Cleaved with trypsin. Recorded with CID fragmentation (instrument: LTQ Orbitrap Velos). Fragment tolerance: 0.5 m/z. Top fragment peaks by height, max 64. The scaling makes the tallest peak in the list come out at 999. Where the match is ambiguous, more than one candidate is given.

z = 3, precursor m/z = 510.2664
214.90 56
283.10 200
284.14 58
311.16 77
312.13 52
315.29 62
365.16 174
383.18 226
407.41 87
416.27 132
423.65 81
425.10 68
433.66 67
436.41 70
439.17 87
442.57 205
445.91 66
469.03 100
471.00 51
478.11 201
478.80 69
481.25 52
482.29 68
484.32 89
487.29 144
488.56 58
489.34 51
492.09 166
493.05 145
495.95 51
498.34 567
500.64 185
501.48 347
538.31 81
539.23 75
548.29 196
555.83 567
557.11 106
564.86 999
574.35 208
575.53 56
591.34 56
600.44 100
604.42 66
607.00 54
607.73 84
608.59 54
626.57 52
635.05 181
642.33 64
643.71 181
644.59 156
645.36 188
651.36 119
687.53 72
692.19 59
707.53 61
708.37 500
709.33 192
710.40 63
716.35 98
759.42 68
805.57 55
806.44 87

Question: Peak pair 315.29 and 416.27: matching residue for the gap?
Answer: Gap 100.98: threonine (T), residue mass 101.05.

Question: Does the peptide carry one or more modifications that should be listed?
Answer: No modifications to list.

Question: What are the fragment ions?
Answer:
- y3 +PAK, 315.29
- y4 +T, 416.27
- y5 +A, 487.29
- y6 +S, 574.35
- y7 +A, 645.36
- y8 +A, 716.35
- y12++, 564.86
- y13++ +A, 600.44
- y14++ +S, 643.71
- b5, 498.34
- b8++ +DSL, 407.41
- b13++, 607.73
- y12-H2O++, 555.83
- b4-H2O, 383.18
- b12-H2O++, 548.29
- y6 13C, 575.53

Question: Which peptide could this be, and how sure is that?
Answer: EISAPDSLAASATPAK [99%]

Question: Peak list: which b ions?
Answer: b5, b8 and b13.